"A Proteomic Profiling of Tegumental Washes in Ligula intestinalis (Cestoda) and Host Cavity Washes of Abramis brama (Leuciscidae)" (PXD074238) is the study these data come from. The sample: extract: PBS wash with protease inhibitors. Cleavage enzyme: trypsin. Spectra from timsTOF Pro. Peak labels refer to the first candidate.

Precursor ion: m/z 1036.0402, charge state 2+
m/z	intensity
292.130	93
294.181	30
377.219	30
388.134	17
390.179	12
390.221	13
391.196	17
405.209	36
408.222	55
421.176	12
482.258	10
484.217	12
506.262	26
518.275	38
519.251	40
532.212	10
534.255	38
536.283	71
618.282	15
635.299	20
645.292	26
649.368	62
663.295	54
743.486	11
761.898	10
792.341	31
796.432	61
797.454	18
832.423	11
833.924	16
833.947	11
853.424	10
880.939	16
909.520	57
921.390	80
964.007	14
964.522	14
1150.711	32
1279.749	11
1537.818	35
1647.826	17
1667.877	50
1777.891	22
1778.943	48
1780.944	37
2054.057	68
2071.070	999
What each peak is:
294.181  y2 +FK
408.222  y3 +N
536.283  y4 +Q
649.368  y5 +L
796.432  y6 +F
909.520  y7 +L
1150.711  y9 +LK
1279.749  y10 +E
1537.818  y12 +EE
833.947  y13^2 +E
964.007  y15^2 +FI
292.130  b3 +SGF
405.209  b4 +I
534.255  b5 +E
663.295  b6 +E
792.341  b7 +E
921.390  b8 +E
832.423  b14^2
1777.891  b15 +N
391.196  y3-17
518.275  y4-18
519.251  y4-17
645.292  b6-18
880.939  b15-17^2
377.219  a4
506.262  a5
635.299  a6
2071.070  prec
388.134  int(EEE)
390.179  int(QNF)
Rank 1: SGFIEEEELKLFLQNFK
Estimated confidence: firm
Precursor mass error: -0.7 ppm
Cleavages seen: 13 of 16
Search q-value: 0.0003
Measured neutral mass: 2070.066 Da
Stretches of unproven order: S1-G2, L9-K10, F16-K17